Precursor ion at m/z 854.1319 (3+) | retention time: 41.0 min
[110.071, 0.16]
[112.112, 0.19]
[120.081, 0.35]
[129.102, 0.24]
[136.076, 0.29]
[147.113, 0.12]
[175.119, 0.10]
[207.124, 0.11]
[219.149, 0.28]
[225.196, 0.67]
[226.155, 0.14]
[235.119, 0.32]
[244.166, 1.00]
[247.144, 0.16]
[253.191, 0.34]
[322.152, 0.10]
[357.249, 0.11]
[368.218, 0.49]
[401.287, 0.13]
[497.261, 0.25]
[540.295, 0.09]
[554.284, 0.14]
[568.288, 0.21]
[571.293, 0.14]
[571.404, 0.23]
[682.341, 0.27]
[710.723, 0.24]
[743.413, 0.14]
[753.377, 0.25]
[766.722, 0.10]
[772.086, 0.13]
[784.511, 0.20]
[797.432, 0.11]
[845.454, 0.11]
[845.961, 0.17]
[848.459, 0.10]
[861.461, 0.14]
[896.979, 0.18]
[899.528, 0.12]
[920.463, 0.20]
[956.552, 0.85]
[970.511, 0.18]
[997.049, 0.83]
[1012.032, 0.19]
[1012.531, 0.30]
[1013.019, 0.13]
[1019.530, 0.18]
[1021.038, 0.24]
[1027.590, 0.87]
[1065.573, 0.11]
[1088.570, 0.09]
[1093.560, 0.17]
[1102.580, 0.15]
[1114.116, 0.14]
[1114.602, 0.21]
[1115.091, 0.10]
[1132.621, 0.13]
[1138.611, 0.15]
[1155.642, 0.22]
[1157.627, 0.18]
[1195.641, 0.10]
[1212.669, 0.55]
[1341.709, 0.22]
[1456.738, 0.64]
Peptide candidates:
#1 FVSPHPIGFRQDLVQAFTYLPK | 99%
Mods: none; Molecular formula: C123H182N30O30; Monoisotopic mass: 2559.3638 Da; Mass error: +3.9 ppm; Explained intensity: 43%; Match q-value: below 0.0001; From protein: tRNA-2-methylthio-N(6)-dimethylallyladenosine synthase (miaB, B2UQE7); Protein positions: 250-271; Species: Akkermansia muciniphila; Precursor neutral mass: 2559.374 Da
What each peak is: 244.166 y2+ | 997.049 y17++ | 120.081 Imm-F | 1012.531 b18-NH3++ | 136.076 Imm-Y | 219.149 a2+ | 682.341 b12-H2O++ | 129.102 y1-H2O+ | 1021.038 b18++ | 568.288 b5+ | 1012.032 b18-H2O++ | 896.979 b16++ | 1157.627 y20++ | 970.511 b17++ | 1093.560 b19-H2O++ | 110.071 Imm-H | 247.144 b2+ | 1102.580 b19++ | 1138.611 b10+ | 861.461 b15++ | 226.155 y2-H2O+ | 1114.116 y19++ | 772.086 y20+++ | 147.113 y1+ | 797.432 b14++ | 1065.573 y18++ | 357.249 y3+ | 848.459 prec-NH3+++ | 322.152 int SPH | 540.295 a5+

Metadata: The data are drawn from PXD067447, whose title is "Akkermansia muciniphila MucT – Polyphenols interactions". The biological material was derived from Akkermansia muciniphila ATCC BAA-835. Recorded for this sample: strain: MucT (ATCC BAA-835); material: cells; medium: basal medium; treatment: vehicle control; time: 12 h. Protein digestion was performed with trypsin. Instrument: Orbitrap Exploris 480, HCD.